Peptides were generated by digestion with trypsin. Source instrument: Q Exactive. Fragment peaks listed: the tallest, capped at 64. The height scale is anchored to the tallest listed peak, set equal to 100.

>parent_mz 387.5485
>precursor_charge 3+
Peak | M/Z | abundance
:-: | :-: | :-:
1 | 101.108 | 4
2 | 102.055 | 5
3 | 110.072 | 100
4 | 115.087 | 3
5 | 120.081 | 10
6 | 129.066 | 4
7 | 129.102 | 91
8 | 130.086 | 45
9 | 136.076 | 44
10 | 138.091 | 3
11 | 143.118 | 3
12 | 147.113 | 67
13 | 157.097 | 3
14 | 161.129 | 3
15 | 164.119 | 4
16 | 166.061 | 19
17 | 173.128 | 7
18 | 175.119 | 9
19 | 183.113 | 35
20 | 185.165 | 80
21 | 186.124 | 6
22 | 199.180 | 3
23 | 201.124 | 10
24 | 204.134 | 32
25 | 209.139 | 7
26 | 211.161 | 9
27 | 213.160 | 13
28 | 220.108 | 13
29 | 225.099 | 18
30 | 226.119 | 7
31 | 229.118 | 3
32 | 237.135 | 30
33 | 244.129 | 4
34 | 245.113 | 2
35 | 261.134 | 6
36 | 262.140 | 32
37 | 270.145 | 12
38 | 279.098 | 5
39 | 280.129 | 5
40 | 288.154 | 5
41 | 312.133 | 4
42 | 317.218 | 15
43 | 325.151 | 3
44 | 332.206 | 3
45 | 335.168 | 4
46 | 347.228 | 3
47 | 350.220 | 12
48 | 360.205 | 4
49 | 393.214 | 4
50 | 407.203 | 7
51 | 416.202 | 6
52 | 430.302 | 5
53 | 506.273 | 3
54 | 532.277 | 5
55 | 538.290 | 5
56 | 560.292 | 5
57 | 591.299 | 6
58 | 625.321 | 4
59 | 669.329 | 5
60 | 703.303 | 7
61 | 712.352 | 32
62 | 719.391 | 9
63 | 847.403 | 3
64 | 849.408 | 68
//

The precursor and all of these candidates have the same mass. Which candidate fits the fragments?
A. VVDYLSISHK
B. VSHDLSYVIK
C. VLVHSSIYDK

The answer is C. b and y ions matched to peaks: 1 for A, 1 for B and 7 for C.

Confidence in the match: high
Peak labels: y1 147.113, y2 262.140, y4 538.290, y5 625.321, y6 712.352, y7 849.408, b2 213.160, y1-H2O 129.102, y1-NH3 130.086, y2-H2O 244.129, y2-NH3 245.113, y4-NH3++ 261.134, y7-H2O++ 416.202, a2 185.165, internal-SI-CO 173.128, internal-SI-H2O 183.113, internal-SI 201.124, internal-VH-CO 209.139, internal-HS 225.099, internal-VH 237.135, internal-SSI-H2O 270.145, internal-YD 279.098, internal-SSI 288.154, internal-HSS 312.133, internal-LVH 350.220, immonium K 101.108, immonium H 110.072, immonium Y 136.076